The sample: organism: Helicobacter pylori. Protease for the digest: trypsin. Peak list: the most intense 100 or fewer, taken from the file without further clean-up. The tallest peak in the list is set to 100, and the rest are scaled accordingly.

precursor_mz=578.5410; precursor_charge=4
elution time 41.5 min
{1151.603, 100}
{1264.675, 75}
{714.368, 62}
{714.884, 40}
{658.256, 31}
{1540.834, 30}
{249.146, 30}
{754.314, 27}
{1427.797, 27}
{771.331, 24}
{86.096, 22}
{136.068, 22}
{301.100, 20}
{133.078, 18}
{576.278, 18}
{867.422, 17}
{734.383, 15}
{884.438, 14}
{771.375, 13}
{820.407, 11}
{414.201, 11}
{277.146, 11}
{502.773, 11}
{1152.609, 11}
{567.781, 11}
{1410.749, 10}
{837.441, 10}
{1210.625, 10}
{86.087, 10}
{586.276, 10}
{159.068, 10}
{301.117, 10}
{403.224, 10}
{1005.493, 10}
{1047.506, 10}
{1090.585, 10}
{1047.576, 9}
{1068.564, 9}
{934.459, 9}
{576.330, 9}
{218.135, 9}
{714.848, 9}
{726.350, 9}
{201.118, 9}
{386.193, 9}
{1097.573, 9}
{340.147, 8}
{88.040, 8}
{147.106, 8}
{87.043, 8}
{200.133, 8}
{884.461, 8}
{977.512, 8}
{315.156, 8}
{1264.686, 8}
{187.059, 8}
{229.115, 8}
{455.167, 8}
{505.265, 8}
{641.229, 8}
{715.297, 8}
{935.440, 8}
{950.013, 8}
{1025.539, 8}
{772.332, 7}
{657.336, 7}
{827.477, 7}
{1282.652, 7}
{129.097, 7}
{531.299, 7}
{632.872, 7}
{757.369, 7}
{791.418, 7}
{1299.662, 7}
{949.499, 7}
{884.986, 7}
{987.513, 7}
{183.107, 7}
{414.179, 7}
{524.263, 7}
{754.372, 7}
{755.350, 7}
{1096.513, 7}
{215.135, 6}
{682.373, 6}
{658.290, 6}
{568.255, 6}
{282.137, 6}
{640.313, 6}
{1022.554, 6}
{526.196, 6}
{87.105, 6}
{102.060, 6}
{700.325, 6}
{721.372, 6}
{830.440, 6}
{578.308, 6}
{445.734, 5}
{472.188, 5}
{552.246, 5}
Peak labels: 86.096 = Imm-L/I, 88.040 = a1, 301.117 = b3, 403.224 = y4, 414.201 = b4, 502.773 = y9²⁺, 505.265 = int. DLLY, 567.781 = y10-NH3²⁺, 641.229 = b6-NH3, 658.256 = b6, 714.368 = y12²⁺, 734.383 = y7, 754.314 = b7-NH3, 827.477 = y14²⁺, 867.422 = b8-NH3, 884.438 = b8, 884.986 = y15²⁺, 949.499 = y16²⁺, 987.513 = y9-NH3, 1047.506 = b9, 1151.603 = y10, 1152.609 = y10 isotope, 1264.675 = y11, 1410.749 = y12-NH3, 1540.834 = y13
Rank 1: DANLEDLLYLFNRPAYANAK - 99%
Modified residues: none; Chemical formula: C105H159N27O32; Calculated monoisotopic mass: 2310.1644 Da; Mass error: -12.8 ppm; Explained intensity: 43%; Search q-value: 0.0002; Measured neutral mass: 2310.135 Da; Order not fixed by the main ion series: D1-N3, N12-R13, P14-Y16, A17-K20